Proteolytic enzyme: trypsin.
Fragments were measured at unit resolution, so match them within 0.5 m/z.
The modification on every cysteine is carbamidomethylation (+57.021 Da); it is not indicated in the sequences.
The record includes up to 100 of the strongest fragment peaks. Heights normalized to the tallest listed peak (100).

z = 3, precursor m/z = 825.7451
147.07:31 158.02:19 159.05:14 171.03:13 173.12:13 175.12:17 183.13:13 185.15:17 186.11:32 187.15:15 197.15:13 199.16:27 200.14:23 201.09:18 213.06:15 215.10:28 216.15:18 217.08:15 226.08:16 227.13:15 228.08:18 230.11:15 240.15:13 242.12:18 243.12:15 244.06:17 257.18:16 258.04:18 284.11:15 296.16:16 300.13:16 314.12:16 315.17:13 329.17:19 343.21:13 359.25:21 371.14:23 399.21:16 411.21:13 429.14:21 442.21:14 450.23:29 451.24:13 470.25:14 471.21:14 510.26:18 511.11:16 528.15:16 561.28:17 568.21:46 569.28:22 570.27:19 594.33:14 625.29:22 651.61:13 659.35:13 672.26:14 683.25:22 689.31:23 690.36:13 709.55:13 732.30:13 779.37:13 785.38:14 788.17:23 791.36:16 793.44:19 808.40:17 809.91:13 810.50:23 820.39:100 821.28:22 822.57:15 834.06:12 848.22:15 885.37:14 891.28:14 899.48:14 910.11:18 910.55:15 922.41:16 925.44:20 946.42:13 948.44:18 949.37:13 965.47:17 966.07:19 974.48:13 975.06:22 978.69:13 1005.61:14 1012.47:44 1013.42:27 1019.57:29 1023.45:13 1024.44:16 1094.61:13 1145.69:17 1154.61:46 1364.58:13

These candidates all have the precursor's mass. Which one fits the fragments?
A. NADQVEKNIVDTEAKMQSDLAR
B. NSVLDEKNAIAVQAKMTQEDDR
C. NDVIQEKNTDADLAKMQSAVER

(A)

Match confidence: 0.99
Ion assignments:
| m/z | ion |
|---|---|
| 820.39 | y(7) |
| 1012.47 | b(9) |
| 186.11 | b(2) |
| 1019.57 | y(9) |
| 1013.42 | b(9) iso1 |
| 689.31 | y(6) |
| 625.29 | y(11)++ |
| 821.28 | y(7) iso1 |
| 359.25 | y(3) |
| 429.14 | b(4) |
| 948.44 | y(8) |
| 510.26 | b(5)-H2O or y(9)++ |
| 910.11 | y(16)++ |
| 175.12 | y(1) |
| 1145.69 | y(20)++ |
| 561.28 | y(5) |
| 528.15 | b(5) |
| 284.11 | b(3)-NH3 |
| 899.48 | b(8) |
| 785.38 | b(7) |
| 732.30 | y(13)++ |
| 1364.58 | y(12) |
| 690.36 | y(6) iso1 |
| 974.48 | y(17)++ |
| 949.37 | y(8) iso1 |